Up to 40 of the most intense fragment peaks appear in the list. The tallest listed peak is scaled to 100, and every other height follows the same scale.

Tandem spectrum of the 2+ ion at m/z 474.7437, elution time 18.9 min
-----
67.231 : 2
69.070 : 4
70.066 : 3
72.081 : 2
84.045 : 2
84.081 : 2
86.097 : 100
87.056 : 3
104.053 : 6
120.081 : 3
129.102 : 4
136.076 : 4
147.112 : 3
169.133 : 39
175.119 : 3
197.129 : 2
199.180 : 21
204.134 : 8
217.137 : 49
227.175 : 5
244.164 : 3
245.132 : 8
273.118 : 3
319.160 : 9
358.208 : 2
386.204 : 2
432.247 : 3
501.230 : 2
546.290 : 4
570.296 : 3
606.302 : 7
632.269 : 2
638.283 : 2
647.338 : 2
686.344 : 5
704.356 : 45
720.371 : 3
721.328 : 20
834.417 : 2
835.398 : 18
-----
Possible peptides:
1. IMGTNIDGK 99%
Calculated mass: 947.4746 Da
Matched intensity: 67%
Bonds covered: 8 of 8
Source protein: Small ribosomal subunit protein uS13 (NEZAVI_LOCUS52, A0A9P0E1R1)
Residues: 15-23
Order not fixed by the main ion series: none
Peak assignments: imm. K-NH3 84.081; imm. L/I 86.097; imm. N 87.056; imm. M 104.053; y1-H2O 129.102; y1 147.112; y2 204.134; a2 217.137; b2 245.132; int GTN 273.118; y3 319.160; int GTNI 386.204; y4 432.247; y5 546.290; y6 647.338; y7-H2O 686.344; y7 704.356; y8 835.398

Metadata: Sample source (organism): Nezara viridula. The sample: material: salivary glands; sex and stage: mature female; extract: soluble protein extract, trypsin digest. The proteins were cleaved with trypsin. The peptides were measured on Q Exactive Plus.